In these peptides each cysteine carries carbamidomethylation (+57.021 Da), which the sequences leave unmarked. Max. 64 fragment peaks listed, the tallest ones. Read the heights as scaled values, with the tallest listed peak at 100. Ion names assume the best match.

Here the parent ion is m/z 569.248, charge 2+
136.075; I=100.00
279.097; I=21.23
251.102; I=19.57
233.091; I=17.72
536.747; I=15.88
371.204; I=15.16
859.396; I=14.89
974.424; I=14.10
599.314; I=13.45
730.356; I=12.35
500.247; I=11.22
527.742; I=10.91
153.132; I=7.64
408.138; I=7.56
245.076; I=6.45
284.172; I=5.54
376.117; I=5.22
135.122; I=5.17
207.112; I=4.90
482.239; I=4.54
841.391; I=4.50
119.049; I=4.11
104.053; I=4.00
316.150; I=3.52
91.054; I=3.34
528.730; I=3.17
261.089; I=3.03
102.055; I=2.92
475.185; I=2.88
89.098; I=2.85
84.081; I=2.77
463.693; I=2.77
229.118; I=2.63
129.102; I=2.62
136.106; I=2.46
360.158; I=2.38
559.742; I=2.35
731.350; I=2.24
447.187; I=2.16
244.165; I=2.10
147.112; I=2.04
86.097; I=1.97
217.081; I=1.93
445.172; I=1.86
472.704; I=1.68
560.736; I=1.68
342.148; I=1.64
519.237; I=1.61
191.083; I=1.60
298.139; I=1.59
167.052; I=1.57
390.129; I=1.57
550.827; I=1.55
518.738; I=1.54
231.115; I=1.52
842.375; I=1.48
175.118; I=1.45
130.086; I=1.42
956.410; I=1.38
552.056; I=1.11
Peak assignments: y1 +K[Label:13C(6)] 153.13, y2 +M 284.17, y3 +S 371.20, y4 +E 500.25, y5 +V 599.31, y6 +M 730.36, y7 +E 859.40, y8 +D 974.42, b2 +YD 279.10, b3 +E 408.14, y1-18 135.12, y1-17 136.11, y4-18 482.24, y7-18 841.39, y7-17 842.38, y8-18 956.41, b2-18 261.09, b3-18 390.13, a2 251.10, parent-17^2 560.74, internal ES 217.08, internal VE 229.12, internal MV 231.12, internal DE 245.08, internal VES-18 298.14, internal VES 316.15, internal EMV-18 342.15, internal EMV 360.16, internal DEM 376.12, internal MVES 447.19, internal DEMV 475.19, Imm-E 102.06, Imm-M 104.05, Imm-Y 136.08
Possible peptides: {"YDEMVESMK[Label:13C(6)]": "very high"}
Mods: a heavy SILAC label on K9 | Elemental formula: C41[13C]6H74N10O18S2 | Monoisotopic mass: 1136.4825 Da | Share of listed intensity explained: 76% | Bond coverage: 8 of 8 | Source protein: 14-3-3 protein epsilon (Ywhae, P62259) | Order taken from the database: none

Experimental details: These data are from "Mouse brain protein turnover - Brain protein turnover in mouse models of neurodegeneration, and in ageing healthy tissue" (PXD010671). The sample was prepared from Mus musculus. Experimental condition: medium: heavy lysine (13C6-lysine) diet. Proteolysis was carried out with trypsin. Instrument = Q Exactive; fragmentation = HCD.